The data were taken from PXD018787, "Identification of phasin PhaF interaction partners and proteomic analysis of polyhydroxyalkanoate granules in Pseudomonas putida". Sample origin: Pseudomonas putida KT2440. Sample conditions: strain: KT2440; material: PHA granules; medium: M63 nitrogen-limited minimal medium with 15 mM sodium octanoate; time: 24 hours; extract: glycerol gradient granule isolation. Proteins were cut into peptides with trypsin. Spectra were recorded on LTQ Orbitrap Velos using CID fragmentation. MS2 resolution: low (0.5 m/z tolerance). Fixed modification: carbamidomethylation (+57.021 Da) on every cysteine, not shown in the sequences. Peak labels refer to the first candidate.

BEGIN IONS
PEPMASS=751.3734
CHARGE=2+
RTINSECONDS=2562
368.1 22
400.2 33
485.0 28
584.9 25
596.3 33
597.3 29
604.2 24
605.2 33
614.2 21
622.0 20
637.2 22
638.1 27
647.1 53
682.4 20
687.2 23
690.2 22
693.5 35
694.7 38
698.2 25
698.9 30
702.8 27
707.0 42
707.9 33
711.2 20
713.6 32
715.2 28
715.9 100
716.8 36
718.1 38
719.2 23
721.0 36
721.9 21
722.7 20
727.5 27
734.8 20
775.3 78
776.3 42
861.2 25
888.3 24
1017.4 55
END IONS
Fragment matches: 647.1 [y6] | 718.1 [y7] | 775.3 [y8] | 888.3 [y9] | 1017.4 [y10] | 485.0 [b6] | 614.2 [b7] | 368.1 [b5-H2O] | 719.2 [y7 iso1] | 776.3 [y8 iso1]
Candidate: EGGAAVELGATNIDGK - 90%
Elemental formula: C62H104N18O25
Theoretical neutral mass: 1500.7420 Da
Mass error: -6.5 ppm
Explained intensity: 30%
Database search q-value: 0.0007
Measured neutral mass: 1500.732 Da
Residues the ladder does not order: E1-V6, T11-K16